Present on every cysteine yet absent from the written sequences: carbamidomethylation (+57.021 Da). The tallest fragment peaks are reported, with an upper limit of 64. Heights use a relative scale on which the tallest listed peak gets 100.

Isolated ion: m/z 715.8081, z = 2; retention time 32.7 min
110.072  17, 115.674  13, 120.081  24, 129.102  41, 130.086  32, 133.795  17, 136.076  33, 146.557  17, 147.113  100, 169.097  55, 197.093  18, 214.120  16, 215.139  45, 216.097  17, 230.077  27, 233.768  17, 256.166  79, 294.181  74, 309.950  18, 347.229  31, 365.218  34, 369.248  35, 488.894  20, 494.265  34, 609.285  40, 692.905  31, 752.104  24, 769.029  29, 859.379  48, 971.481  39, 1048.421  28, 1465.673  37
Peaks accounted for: 120.081 immonium F, 129.102 y1-H2O, 130.086 y1-NH3, 136.076 immonium Y, 147.113 y1, 197.093 b2-NH3, 214.120 b2, 230.077 int. ND, 294.181 y2, 365.218 y3, 494.265 y4, 609.285 y5, 859.379 y7
Sequence: VNDNESYDEAFK
Estimated confidence: 99%
Error: +1.3 ppm | Intensity explained: 48% | Backbone bonds with an ion: 7 of 11 | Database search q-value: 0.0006 | Source protein: Uncharacterized protein (TPE_2138, S5ZPS6) | Protein positions: 59-70 | Order not fixed by the main ion series: V1-N2, D3-E5, S6-Y7

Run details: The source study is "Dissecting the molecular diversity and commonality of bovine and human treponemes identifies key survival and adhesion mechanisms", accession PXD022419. The sample: organism: Treponema pedis; material: cell pellet. Digest: trypsin. Mass spectrometer: Q Exactive.